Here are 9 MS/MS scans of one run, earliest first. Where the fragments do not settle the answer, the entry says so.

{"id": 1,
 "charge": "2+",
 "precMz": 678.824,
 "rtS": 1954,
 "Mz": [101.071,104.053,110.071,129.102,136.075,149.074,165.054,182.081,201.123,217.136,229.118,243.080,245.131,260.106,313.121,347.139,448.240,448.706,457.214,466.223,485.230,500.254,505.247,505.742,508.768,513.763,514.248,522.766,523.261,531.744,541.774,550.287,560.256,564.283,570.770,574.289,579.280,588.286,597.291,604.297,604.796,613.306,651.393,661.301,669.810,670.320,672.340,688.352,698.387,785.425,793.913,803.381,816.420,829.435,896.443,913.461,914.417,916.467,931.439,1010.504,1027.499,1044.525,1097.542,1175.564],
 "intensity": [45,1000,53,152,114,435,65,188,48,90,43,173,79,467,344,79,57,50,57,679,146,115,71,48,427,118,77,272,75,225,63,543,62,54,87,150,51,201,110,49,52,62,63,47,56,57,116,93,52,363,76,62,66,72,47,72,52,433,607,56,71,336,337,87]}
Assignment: no reliable match

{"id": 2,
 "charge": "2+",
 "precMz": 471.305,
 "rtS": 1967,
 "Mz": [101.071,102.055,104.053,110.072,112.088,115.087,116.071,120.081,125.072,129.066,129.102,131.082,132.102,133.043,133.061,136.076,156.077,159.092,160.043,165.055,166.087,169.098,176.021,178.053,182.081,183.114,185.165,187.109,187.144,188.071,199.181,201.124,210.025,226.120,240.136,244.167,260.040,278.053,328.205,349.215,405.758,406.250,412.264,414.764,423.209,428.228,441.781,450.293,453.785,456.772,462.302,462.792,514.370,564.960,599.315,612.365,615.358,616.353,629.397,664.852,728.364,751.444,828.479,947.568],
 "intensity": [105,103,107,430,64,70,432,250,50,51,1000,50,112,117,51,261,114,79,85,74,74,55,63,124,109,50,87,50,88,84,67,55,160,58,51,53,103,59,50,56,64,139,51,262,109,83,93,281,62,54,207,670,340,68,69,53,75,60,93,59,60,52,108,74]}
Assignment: RRDIRIL
Conf.: 60%
Competing matches: RRDLLRL (confidence 10%)
Annotation (best match):
  462.792 prec-NH3++
  514.370 y4
  462.302 prec-H2O++
  132.102 y1
  629.397 y5
  405.758 b6++
  112.088 immonium R-NH3
  349.215 b5++
  612.365 y5-NH3

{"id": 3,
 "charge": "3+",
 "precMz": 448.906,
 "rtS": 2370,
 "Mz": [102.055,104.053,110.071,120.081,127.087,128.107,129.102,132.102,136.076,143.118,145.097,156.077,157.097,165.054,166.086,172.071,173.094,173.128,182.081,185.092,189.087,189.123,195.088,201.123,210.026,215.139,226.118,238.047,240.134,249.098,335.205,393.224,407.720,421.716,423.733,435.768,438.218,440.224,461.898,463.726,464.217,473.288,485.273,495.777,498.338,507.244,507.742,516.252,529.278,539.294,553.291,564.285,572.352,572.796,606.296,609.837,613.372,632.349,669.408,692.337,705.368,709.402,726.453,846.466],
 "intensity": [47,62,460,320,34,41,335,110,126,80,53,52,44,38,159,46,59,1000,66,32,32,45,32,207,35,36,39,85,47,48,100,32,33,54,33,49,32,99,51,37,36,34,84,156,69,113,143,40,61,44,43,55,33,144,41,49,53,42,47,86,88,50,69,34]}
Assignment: SLSPNHAVVHGNL
Conf.: 98%
Calculated mass: 1343.6946 Da
Explained intensity: 39%
Taxon: Homo sapiens
Order taken from the database: S1-L2, P4-N5, A7-V8, H10-N12
Annotation:
  173.128 a2
  110.071 immonium H
  201.123 b2
  572.796 y11++
  132.102 y1
  440.224 y4
  529.278 y10++
  564.285 y11-NH3++
  709.402 y7
  539.294 y5
  846.466 y8
  423.733 y8++
  393.224 int(VVHG)

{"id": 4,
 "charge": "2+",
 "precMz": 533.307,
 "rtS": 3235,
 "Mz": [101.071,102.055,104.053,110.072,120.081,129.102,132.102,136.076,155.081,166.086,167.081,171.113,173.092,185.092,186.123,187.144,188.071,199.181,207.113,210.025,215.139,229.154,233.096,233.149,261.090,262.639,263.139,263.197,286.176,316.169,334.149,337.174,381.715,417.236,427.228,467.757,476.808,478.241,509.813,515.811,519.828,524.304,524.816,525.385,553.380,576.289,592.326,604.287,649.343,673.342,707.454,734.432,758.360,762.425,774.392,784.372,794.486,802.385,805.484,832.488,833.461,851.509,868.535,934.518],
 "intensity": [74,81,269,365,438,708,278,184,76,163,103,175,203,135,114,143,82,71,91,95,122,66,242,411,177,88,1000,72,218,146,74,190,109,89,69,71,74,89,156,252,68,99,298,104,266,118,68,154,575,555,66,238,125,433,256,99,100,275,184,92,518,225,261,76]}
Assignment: RGPPPSGIATL
Conf.: 95%
Calculated mass: 1064.5978 Da
Explained intensity: 27%
Taxon: Homo sapiens
Order taken from the database: R1-S6
Annotation:
  649.343 b7
  833.461 b9
  762.425 b8
  233.149 y2
  132.102 y1
  734.432 a8
  286.176 y3-H2O
  316.169 b7-H2O++
  215.139 y2-H2O
  381.715 b8++
  524.304 prec-H2O++
  417.236 b9++
  934.518 b10
  467.757 b10++
  592.326 b6

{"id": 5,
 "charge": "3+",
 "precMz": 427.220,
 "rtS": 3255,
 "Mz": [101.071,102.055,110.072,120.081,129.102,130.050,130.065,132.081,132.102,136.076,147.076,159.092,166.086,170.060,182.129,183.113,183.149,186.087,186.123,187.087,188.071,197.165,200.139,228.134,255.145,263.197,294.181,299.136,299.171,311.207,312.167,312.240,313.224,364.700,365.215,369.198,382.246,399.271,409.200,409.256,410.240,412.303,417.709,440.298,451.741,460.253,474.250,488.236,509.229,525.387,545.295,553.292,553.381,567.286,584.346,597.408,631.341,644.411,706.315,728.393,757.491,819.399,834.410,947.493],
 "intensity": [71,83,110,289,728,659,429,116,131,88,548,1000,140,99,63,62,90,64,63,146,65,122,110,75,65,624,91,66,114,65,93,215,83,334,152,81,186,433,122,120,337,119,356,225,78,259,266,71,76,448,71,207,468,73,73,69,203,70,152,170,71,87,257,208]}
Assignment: KFGRTEDLWQ
Conf.: 75%
Annotation:
  159.092 immonium W
  130.050 y1-NH3
  147.076 y1
  417.709 b7++
  120.081 immonium F
  474.250 b8++
  834.410 b7
  947.493 b8
  409.200 b7-NH3++
  102.055 immonium E
  567.286 b9++
  101.071 immonium Q

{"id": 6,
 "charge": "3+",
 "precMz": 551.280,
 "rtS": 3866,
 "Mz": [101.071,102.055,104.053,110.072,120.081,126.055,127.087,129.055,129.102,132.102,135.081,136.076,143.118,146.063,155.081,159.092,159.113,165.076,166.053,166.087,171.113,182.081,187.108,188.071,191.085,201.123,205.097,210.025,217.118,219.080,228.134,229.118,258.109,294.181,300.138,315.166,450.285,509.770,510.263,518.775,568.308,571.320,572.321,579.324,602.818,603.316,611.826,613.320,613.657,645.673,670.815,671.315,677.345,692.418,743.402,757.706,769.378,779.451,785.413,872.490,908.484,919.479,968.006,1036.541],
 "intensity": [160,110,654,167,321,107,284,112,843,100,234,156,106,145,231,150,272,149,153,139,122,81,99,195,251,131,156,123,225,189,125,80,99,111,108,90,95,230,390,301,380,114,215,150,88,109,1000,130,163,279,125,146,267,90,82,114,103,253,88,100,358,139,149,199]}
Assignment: no peptide assigned

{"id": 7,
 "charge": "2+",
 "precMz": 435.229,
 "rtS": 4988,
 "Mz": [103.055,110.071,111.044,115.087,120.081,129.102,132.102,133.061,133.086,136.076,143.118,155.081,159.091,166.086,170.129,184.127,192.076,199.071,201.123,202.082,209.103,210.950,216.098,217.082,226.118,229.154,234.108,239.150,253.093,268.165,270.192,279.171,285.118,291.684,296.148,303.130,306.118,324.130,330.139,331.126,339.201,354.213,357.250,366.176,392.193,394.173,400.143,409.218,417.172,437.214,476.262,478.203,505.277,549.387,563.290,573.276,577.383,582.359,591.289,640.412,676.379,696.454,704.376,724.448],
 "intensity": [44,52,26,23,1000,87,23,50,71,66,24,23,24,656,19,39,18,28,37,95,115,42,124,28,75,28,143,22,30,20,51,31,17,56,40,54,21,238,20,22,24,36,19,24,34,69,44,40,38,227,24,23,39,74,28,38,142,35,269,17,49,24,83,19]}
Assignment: AHDLPGLF
Conf.: 90%
Calculated mass: 868.4443 Da
Explained intensity: 60%
Taxon: Homo sapiens
Order taken from the database: A1-H2, P5-G6
Annotation:
  120.081 immonium F
  166.086 y1
  591.289 b6
  324.130 b3
  437.214 b4
  209.103 b2
  704.376 b7
  110.071 immonium H
  676.379 a7
  296.148 b6++
  409.218 a4
  573.276 b6-H2O
  279.171 y2
  253.093 int(HD)
  563.290 a6
  366.176 int(HDL)
  155.081 int(PG)
  306.118 b3-H2O
  268.165 int(LPG)

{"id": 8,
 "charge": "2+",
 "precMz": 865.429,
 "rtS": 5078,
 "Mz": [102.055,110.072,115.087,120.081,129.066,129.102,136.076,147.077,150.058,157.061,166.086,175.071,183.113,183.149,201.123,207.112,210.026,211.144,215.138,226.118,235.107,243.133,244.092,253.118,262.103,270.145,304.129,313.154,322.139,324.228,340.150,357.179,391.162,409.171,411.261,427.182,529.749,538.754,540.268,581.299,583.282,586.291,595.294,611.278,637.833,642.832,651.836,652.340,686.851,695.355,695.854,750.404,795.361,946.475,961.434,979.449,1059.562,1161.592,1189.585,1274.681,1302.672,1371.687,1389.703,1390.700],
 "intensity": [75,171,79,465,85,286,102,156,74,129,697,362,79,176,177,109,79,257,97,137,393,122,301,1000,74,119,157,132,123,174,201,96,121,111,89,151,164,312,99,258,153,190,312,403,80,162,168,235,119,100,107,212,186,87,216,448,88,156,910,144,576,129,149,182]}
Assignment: no peptide assigned

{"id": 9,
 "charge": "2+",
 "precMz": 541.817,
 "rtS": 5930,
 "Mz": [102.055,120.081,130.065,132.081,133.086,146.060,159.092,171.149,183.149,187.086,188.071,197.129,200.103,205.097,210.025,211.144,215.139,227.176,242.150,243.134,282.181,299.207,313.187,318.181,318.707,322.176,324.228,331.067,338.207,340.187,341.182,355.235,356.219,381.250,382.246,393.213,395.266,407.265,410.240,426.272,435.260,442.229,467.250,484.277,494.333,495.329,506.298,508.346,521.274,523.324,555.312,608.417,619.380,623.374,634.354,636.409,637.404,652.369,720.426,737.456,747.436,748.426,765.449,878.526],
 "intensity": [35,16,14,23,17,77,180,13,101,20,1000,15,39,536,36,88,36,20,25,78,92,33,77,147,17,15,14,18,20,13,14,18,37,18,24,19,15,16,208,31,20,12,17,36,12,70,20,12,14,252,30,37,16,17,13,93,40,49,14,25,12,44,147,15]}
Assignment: PIAQLLELW
Conf.: 99%
Calculated mass: 1081.6172 Da
Explained intensity: 61%
Order taken from the database: P1-I2
Annotation:
  205.097 y1
  523.324 b5
  410.240 b4
  159.092 immonium W
  765.449 b7
  318.181 y2
  183.149 a2
  636.409 b6
  282.181 b3
  211.144 b2
  243.134 int(LE)
  313.187 int(IAQ)
  495.329 a5
  748.426 b7-NH3
  200.103 int(AQ)
  608.417 a6
  356.219 int(LLE)
  484.277 int(QLLE)
  215.139 int(LE-CO)
  102.055 immonium E
  426.272 int(IAQL)
  242.150 int(QL)
  737.456 a7
  382.246 a4
  338.207 int(LLE-H2O)
  187.086 y1-H2O
  506.298 b5-NH3
  227.176 int(LL)
  393.213 b4-NH3
  355.235 int(QLL)
  619.380 b6-NH3
  878.526 b8
  747.436 b7-H2O

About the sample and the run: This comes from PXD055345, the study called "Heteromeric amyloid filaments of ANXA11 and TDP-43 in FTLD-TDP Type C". The sample material stems from Homo sapiens. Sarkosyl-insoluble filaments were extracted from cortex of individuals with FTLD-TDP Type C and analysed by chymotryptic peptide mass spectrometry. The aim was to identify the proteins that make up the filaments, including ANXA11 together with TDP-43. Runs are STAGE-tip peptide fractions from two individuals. Sample conditions: material: prefrontal cortex, sarkosyl-insoluble filament extract; clinical group: FTLD-TDP type C; extract: sarkosyl-insoluble, chymotrypsin digest; fraction: 3. Protease: chymotrypsin. Instrument = Q Exactive Plus; fragmentation = HCD.